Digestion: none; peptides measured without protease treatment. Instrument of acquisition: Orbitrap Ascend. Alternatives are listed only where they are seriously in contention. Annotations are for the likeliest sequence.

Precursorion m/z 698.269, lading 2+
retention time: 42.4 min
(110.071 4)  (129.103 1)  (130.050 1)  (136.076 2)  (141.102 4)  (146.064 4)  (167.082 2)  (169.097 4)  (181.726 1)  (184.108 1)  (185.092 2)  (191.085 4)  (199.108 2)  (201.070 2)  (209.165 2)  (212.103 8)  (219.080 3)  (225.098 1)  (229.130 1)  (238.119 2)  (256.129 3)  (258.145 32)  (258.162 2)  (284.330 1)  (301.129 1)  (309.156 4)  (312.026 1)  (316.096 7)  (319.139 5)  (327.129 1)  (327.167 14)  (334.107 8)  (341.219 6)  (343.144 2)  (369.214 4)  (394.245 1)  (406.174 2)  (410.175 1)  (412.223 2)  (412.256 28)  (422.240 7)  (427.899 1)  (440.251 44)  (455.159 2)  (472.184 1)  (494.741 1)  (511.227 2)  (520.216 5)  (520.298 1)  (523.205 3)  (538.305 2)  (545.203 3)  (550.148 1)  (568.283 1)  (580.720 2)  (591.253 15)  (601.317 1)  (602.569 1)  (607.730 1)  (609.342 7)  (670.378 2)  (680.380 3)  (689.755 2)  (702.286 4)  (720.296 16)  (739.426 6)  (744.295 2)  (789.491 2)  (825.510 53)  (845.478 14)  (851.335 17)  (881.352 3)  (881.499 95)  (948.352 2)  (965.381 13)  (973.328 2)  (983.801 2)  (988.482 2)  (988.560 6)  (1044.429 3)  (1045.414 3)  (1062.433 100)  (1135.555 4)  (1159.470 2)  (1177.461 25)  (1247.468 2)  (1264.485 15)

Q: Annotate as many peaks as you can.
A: y(2) +HY 319.139, y(3) +S 406.174, y(4) +N 520.216, y(5) +A 591.253, y(6) +E 720.296, y(7) +M 851.335, y(8) +N 965.381, y(9) +P 1062.433, y(10) +D 1177.461, y(11) +S 1264.485, b(2) +MS 219.080, b(3) +D 334.107, b(5) +PN 545.203, b(11)^2 607.730, y(2)-H2O 301.129, y(6)-H2O 702.286, y(8)-NH3 948.352, y(9)-H2O 1044.429, y(9)-NH3 1045.414, y(9)-NH3^2 523.205, y(10)-NH3^2 580.720, y(11)-NH3 1247.468, b(2)-H2O 201.070, b(3)-H2O 316.096, a(2) 191.085, precursor-NH3^2 689.755, int. DPN 327.129, int. PNM 343.144, int. PNME 472.184, immonium H 110.071, immonium Y 136.076

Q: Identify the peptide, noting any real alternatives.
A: {"MSDPNMEANSHY": "99%"}

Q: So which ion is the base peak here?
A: It is y(9) at m/z 1062.433: the last 9 residues (PNMEANSHY), charge 1+.

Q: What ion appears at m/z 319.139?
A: You are looking at y(2) at m/z 319.139, which corresponds to the last 2 residues (HY), charge 1+.